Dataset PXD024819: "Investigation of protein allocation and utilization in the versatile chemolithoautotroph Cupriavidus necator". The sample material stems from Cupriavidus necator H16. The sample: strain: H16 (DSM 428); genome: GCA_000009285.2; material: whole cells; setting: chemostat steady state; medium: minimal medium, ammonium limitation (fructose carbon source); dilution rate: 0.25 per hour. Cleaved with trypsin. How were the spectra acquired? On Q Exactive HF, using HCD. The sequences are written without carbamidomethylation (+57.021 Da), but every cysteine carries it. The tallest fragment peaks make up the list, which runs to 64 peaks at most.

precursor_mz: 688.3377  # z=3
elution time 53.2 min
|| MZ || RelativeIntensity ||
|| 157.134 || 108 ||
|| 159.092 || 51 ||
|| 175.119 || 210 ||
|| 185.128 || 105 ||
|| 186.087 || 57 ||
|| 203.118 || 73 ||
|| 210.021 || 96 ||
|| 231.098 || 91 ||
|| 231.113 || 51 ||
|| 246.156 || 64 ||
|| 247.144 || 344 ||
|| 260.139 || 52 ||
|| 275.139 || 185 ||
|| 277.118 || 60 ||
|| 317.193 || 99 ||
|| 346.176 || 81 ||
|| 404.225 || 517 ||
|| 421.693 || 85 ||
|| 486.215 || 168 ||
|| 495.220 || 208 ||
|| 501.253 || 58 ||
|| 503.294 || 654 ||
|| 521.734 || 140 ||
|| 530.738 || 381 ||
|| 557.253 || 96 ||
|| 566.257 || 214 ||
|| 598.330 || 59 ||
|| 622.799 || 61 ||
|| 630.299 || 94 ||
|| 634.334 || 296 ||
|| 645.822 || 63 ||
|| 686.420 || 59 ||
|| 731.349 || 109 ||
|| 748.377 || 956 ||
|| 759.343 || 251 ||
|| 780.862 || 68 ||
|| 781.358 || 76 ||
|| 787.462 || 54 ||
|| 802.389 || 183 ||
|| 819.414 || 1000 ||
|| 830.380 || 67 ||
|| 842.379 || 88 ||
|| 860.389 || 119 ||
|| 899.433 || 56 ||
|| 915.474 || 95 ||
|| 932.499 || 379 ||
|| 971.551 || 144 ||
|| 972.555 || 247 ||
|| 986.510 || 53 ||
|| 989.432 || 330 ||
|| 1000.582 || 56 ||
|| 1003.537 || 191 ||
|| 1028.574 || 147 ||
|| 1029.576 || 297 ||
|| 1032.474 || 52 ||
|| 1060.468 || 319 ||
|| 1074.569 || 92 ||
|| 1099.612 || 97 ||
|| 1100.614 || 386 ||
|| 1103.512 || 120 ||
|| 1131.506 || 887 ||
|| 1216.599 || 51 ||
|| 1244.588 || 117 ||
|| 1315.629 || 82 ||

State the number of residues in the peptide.
Length: 19 residues.

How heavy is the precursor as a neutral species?
Using (m/z − 1.00728) × 3, the mass is 2061.991 Da.

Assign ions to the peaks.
[(175.119, "y1"), (246.156, "y2"), (317.193, "y3"), (404.225, "y4"), (503.294, "y5"), (634.334, "y6"), (748.377, "y7"), (819.414, "y8"), (932.499, "y9"), (1003.537, "y10"), (1074.569, "y11"), (501.253, "b4"), (630.299, "b5"), (759.343, "b6"), (860.389, "b7"), (989.432, "b8"), (495.220, "b8^2"), (1060.468, "b9"), (530.738, "b9^2"), (1131.506, "b10"), (566.257, "b10^2"), (1244.588, "b11"), (622.799, "b11^2"), (1315.629, "b12"), (780.862, "b14^2"), (731.349, "y7-NH3"), (802.389, "y8-NH3"), (915.474, "y9-NH3"), (986.510, "y10-NH3"), (842.379, "b7-H2O"), (421.693, "b7-H2O^2"), (486.215, "b8-H2O^2"), (521.734, "b9-H2O^2"), (557.253, "b10-H2O^2"), (1032.474, "a9"), (1103.512, "a10"), (1216.599, "a11"), (157.134, "int AL-CO"), (185.128, "int AL"), (186.087, "int AN"), (231.098, "int ET"), (159.092, "W immonium"), (781.358, "b14^2 13C")]

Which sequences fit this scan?
TRGWEETEAALANMVSAAR (99%)

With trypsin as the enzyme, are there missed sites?
Count: 1. Location: after R2.

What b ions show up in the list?
b4, b5, b6, b7, b8, b9, b10, b11, b12 and b14.